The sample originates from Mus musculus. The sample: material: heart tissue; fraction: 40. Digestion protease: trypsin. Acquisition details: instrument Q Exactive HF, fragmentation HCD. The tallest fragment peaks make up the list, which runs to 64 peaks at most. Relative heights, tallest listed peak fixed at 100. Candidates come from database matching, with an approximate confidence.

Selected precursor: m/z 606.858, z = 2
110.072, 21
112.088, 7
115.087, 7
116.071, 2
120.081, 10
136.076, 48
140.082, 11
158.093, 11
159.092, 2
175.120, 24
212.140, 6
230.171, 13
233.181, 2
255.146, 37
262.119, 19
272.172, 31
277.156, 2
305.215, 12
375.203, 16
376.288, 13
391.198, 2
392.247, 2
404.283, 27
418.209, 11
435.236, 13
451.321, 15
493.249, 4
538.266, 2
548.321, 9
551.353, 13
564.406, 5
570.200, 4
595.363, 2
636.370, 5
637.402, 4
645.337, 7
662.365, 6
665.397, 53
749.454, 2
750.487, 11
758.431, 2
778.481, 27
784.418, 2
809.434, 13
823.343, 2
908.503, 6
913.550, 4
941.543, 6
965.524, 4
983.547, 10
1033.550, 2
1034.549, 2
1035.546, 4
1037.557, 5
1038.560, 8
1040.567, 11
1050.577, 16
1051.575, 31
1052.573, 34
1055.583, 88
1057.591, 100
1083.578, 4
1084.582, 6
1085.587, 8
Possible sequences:
- [+304.2071]-VFNLYPR - 0.99
Modifications: a TMTpro tag on the N-terminus
Bond coverage: 6 of 6
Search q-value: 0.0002
Source protein: Dihydropyrimidinase-related protein 2 (Dpysl2, O08553)
Protein positions: 391-397
Species: Mus musculus
Ions assigned:
y1: 175.12
y2: 272.17
y3: 435.24
y4: 548.32
y5: 662.37
y6: 809.43
b1: 404.28
b2: 551.35
b3: 665.40
b4: 778.48
b5: 941.54
y1-NH3: 158.09
y2-NH3: 255.15
y3-NH3: 418.21
y5-NH3: 645.34
a1: 376.29
a3: 637.40
a4: 750.49
a5: 913.55
internal FN: 262.12
internal LY: 277.16
internal FNL: 375.20
internal NLY: 391.20
internal FNLY: 538.27
R-NH3 immonium: 112.09
F immonium: 120.08
Y immonium: 136.08
tag ion: 305.22